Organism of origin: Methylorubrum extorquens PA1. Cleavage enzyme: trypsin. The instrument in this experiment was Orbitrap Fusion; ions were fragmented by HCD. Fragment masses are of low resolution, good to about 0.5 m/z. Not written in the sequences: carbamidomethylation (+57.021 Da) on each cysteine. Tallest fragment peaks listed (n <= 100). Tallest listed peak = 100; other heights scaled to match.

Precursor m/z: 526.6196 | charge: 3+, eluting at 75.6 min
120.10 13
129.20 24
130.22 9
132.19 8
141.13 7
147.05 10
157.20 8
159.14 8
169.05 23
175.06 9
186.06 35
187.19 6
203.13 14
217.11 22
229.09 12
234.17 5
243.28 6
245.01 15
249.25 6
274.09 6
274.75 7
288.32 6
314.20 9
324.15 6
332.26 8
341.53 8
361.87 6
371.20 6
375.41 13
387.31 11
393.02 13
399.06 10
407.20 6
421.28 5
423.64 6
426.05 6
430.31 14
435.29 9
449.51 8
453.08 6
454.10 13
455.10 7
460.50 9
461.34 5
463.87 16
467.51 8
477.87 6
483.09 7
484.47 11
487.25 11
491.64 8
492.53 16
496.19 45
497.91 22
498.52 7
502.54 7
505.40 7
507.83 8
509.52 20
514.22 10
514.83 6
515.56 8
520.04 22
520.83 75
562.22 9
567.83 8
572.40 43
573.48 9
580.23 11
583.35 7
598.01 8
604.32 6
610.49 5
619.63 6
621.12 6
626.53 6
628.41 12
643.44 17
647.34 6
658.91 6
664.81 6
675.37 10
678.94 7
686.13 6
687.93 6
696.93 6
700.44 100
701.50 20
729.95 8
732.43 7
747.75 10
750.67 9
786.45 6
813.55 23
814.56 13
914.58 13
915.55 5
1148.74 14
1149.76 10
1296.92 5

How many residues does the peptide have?
Peptide length = 15 residues.

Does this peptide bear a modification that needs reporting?
Nope.

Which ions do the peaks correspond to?
y1 +R (175.06); y2 +I (288.32); y3 +V (387.31); y5 +GQ (572.40); y6 +A (643.44); y7 +G (700.44); y8 +I (813.55); y8++ (407.20); y9 +T (914.58); y11 +SF (1148.74); y13++ +PF (696.93); b2 +GQ (186.06); b4 +PF (430.31); y1-H2O (157.20); y13-H2O++ (687.93); b2-NH3 (169.05); b6-NH3 (647.34); p-H2O+++ (520.83); F immonium (120.10); y5 iso1 (573.48); y7 iso1 (701.50); y8 iso1 (814.56); y9 iso1 (915.55); y11 iso1 (1149.76)

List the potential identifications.
GQPFSFTIGAGQVIR
Posterior probability: 0.99

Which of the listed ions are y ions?
y1, y2, y3, y5, y6, y7, y8, y9, y11 and y13.